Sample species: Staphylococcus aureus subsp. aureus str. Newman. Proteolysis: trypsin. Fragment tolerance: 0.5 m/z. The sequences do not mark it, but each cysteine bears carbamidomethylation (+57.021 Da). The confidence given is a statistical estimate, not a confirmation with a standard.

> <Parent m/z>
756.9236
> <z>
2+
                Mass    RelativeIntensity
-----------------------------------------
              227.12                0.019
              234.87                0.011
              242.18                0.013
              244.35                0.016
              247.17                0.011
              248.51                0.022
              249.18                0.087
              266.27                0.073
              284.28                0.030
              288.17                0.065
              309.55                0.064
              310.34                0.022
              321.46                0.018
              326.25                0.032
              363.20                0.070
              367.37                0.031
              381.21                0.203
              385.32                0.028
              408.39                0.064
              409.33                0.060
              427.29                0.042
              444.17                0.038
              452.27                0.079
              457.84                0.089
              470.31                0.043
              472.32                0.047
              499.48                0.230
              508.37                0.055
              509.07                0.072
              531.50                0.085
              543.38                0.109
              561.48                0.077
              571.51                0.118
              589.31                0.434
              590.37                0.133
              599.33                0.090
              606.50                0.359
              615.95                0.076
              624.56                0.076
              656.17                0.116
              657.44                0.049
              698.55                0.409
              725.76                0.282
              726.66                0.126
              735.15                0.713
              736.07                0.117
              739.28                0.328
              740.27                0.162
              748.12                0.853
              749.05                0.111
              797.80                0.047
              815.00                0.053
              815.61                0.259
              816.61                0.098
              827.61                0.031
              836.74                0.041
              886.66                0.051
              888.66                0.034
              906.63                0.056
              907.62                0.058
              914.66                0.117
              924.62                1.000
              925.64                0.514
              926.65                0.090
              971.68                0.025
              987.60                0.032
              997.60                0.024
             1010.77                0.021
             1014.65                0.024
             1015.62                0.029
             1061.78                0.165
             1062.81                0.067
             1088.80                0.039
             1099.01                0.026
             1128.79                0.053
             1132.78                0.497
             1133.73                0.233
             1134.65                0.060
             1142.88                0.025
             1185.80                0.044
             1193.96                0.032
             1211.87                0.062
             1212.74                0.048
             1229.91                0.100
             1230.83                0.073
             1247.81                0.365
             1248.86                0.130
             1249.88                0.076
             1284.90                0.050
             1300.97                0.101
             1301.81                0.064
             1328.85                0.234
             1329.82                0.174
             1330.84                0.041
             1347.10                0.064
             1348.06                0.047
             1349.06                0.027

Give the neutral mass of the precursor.
The value is 1511.833 Da, the product of (m/z − 1.00728) and 2.

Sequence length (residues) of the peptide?
Residue count: 13.

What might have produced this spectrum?
VR(+10.01)DAHPEVTLTVR(+10.01) (99%)

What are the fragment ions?
m/z 284.28: y2
m/z 385.32: y3
m/z 599.33: y5
m/z 698.55: y6
m/z 827.61: y7
m/z 924.62: y8
m/z 1061.78: y9
m/z 531.50: y9++
m/z 1132.78: y10
m/z 1247.81: y11
m/z 624.56: y11++
m/z 381.21: b3
m/z 452.27: b4
m/z 589.31: b5
m/z 815.61: b7
m/z 914.66: b8
m/z 457.84: b8++
m/z 1015.62: b9
m/z 1128.79: b10
m/z 1229.91: b11
m/z 1328.85: b12
m/z 367.37: y3-H2O
m/z 906.63: y8-H2O
m/z 907.62: y8-NH3
m/z 249.18: b2-NH3
m/z 363.20: b3-H2O
m/z 571.51: b5-H2O
m/z 997.60: b9-H2O
m/z 1211.87: b11-H2O
m/z 561.48: a5
m/z 748.12: prec-H2O++
m/z 590.37: b5 13C
m/z 816.61: b7 13C
m/z 925.64: y8 13C
m/z 1062.81: y9 13C
m/z 1133.73: y10 13C
m/z 1248.86: y11 13C
m/z 1329.82: b12 13C

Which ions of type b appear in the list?
b3, b4, b5, b7, b8, b9, b10, b11 and b12.

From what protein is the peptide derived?
Organic hydroperoxide resistance protein-like (SAV0828, Q99VH8), residues 68 to 80.

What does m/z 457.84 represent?
m/z 457.84 corresponds to b8++, i.e. the first 8 residues (VRDAHPEV), charge 2+.

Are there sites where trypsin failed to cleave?
Zero missed sites.